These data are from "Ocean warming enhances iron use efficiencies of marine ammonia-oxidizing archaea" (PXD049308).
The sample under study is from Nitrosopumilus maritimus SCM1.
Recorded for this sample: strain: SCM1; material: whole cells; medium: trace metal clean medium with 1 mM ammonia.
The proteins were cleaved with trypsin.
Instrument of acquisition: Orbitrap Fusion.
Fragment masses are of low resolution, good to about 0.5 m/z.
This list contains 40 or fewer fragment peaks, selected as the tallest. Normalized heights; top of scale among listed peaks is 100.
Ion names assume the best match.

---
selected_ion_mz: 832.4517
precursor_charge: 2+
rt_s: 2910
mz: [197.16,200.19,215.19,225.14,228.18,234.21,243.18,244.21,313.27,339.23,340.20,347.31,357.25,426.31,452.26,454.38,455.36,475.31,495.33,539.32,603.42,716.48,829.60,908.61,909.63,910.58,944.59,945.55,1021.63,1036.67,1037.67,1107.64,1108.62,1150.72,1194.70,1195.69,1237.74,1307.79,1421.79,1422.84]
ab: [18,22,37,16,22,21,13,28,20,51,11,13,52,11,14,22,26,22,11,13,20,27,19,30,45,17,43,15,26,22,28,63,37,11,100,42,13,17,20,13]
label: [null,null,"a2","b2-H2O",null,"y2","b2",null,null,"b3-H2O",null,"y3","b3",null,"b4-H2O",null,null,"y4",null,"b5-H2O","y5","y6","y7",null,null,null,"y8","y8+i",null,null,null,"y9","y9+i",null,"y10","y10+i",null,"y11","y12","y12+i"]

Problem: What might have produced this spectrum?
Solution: EINLSYDILQQLSK
Est. probability: 99%

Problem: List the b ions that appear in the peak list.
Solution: b2 and b3.

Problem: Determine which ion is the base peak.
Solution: m/z 1194.70 corresponds to y10, i.e. the last 10 residues (SYDILQQLSK), charge 1+.

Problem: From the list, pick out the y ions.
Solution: y2, y3, y4, y5, y6, y7, y8, y9, y10, y11 and y12.